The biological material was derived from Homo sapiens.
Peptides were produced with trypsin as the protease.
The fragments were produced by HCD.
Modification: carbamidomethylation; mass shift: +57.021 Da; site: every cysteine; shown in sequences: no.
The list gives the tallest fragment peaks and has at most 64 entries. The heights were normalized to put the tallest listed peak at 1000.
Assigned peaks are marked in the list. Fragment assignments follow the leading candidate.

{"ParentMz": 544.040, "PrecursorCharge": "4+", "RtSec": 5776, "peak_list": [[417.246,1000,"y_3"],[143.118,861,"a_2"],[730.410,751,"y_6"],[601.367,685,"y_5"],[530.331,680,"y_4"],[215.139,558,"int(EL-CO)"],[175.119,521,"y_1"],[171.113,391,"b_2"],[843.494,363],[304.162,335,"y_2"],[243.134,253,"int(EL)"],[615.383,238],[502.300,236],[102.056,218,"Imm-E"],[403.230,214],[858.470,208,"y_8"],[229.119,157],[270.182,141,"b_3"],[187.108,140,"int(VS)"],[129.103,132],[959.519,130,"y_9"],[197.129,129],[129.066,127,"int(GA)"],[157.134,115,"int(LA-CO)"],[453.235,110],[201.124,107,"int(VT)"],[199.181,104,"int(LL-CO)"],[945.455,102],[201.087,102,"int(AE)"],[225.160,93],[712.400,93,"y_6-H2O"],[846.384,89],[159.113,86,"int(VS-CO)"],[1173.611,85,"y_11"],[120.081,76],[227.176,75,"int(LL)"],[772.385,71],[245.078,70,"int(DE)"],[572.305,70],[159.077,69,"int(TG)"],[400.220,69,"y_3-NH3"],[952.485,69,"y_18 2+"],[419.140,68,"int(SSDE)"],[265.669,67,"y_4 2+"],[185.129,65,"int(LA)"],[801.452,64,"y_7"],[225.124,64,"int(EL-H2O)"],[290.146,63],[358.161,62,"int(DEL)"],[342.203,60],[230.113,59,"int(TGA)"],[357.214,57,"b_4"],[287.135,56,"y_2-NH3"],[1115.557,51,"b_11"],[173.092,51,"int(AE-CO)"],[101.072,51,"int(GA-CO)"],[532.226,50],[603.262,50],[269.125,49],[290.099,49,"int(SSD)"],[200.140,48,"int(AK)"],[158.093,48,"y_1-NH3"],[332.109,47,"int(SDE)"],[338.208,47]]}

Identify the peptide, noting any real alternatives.
- GLVSSDELAKDVTGAEALLER (almost certain)

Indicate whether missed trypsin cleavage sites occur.
The count is 1, after K10.